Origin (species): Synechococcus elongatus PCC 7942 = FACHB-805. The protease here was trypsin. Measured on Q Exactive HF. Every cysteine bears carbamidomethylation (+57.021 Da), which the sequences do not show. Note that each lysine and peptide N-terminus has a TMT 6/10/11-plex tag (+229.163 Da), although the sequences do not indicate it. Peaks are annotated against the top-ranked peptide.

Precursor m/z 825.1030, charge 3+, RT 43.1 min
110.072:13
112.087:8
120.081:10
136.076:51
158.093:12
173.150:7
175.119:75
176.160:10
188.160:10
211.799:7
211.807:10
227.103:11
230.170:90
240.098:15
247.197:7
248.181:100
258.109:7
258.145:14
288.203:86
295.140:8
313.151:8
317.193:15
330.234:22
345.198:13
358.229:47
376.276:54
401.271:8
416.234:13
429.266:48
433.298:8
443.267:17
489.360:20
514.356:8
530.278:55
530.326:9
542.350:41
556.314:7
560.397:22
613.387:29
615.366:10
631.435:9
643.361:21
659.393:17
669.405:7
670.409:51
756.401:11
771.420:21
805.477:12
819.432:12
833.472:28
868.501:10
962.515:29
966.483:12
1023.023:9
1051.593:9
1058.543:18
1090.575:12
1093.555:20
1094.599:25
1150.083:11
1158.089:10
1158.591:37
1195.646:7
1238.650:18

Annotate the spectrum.
175.12,y1
288.20,y2
530.33,y4
443.27,y7^2
556.31,y9^2
756.40,y13^2
966.48,y17^2
1023.02,y18^2
1058.54,y19^2
358.23,b1
429.27,b2
542.35,b3
613.39,b4
670.41,b5
833.47,b6
962.52,b7
1090.58,b8
1093.56,b18^2
158.09,y1-17
669.41,y5-17
868.50,y7-17
1094.60,y9-17
1238.65,y11-17
330.23,a1
401.27,a2
514.36,a3
805.48,a6
819.43,prec-17^3
227.10,int PE
240.10,int EQ-18
258.11,int EQ
112.09,imm. R-17
136.08,imm. Y
230.17,tag ion

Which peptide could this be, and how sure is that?
  QAIAGYEQQGSPEAQRLELR, 99%

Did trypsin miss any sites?
1 left uncut: after R16.

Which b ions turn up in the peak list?
b1, b2, b3, b4, b5, b6, b7, b8 and b18.